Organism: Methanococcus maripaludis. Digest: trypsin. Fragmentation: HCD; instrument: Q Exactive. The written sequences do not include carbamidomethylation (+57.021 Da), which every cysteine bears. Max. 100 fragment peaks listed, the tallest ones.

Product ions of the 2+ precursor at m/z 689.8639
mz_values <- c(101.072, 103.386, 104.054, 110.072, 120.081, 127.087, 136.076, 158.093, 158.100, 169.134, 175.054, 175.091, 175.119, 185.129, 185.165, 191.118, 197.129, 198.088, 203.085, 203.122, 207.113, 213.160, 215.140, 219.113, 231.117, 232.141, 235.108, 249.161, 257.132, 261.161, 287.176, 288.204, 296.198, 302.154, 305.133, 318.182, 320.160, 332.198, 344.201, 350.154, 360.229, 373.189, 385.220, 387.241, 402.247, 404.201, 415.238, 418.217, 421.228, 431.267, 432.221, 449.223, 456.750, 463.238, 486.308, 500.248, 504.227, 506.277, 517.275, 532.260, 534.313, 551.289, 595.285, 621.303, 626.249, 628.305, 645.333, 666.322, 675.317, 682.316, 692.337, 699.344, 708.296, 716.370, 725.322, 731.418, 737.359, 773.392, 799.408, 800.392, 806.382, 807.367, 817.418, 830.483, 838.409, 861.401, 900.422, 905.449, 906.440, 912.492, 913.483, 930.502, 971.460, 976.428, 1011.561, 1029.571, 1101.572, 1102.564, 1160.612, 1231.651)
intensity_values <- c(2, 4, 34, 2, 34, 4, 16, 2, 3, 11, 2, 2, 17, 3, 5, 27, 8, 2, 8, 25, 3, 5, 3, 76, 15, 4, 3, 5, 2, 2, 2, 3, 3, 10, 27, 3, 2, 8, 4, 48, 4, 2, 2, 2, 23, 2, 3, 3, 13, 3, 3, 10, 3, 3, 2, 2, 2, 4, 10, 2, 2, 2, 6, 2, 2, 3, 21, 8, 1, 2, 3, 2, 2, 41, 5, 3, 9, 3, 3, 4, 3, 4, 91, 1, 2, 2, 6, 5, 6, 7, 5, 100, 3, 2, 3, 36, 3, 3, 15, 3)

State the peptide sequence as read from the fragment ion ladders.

With a charge of 2+, the precursor at m/z 689.8639 amounts to 1377.713 Da as a neutral molecule.

Starting from water plus a proton (19.018), the y series reads from the C-terminus:
y1 175.119: +156.101 = R
y2 288.204: +113.085 = L/I
y3 402.247: +114.043 = N
y4 517.275: +115.028 = D
y5 645.333: +128.058 = Q
y6 716.370: +71.037 = A
y7 817.418: +101.048 = T
y8 930.502: +113.084 = L/I
y9 1029.571: +99.069 = V
y10 1160.612: +131.041 = M
y11 1231.651: +71.039 = A
Between the last y ion and the whole peptide (MH+): 147.07 = F

Series: b; read from: N-terminus; start: a proton (1.007):
b2 219.113: +218.106 = a gap consistent with A + F
b3 350.154: +131.041 = M
b4 449.223: +99.069 = V

Match: FAMVLTAQDNIR, calculated mass 1377.707 Da. The masses do not tell L from I, so that choice is not read from the ladders.

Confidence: firm
Labelled peaks: 175.119 -> y1 | 288.204 -> y2 | 402.247 -> y3 | 517.275 -> y4 | 645.333 -> y5 | 716.370 -> y6 | 817.418 -> y7 | 930.502 -> y8 | 1029.571 -> y9 | 1160.612 -> y10 | 1231.651 -> y11 | 219.113 -> b2 | 350.154 -> b3 | 449.223 -> b4 | 158.093 -> y1-NH3 | 385.220 -> y3-NH3 | 500.248 -> y4-NH3 | 628.305 -> y5-NH3 | 699.344 -> y6-NH3 | 799.408 -> y7-H2O | 800.392 -> y7-NH3 | 912.492 -> y8-H2O | 913.483 -> y8-NH3 | 456.750 -> y8-H2O++ | 1011.561 -> y9-H2O | 191.118 -> a2 | 421.228 -> a4 | 175.091 -> internal AM-CO | 185.165 -> internal VL-CO | 197.129 -> internal LT-H2O | 203.085 -> internal AM | 203.122 -> internal MV-CO | 213.160 -> internal VL | 215.140 -> internal LT | 231.117 -> internal MV | 302.154 -> internal AMV | 344.201 -> internal MVL | 415.238 -> internal AMVL | 101.072 -> immonium Q | 104.054 -> immonium M | 120.081 -> immonium F